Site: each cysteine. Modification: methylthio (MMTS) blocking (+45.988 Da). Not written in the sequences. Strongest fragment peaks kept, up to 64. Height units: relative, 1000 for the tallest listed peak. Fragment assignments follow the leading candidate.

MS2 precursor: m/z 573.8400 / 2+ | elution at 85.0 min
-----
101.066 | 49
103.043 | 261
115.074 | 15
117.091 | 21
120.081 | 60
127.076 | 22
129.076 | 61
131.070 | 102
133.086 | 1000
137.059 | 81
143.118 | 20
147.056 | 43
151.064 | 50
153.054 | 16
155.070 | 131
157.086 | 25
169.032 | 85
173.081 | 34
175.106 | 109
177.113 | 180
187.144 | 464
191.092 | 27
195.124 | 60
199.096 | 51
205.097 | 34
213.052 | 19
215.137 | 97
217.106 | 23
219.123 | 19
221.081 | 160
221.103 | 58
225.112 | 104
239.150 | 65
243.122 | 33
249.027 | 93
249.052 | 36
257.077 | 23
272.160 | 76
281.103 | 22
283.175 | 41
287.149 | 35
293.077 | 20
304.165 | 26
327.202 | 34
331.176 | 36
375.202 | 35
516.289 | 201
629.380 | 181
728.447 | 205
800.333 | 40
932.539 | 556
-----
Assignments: immonium F (120.081); a2 (187.144); b2 (215.137); b3 (272.160); GFV internal (304.165); y4 (516.289); y5 (629.380); b7 (728.447); y8 (932.539)
Peptide candidates: {"TLGFVLPMLR": "99%"}
Mods: none; Error: +2.1 ppm; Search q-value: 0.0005; Residues the ladder does not order: T1-L2, F4-V5, M8-R10

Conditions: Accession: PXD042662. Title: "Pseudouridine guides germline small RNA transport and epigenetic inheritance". Sample species: Arabidopsis thaliana. Sample details: extract: anti-GFP immunoprecipitation. Proteins were subjected to digestion with trypsin. The data come from Orbitrap Exploris 480.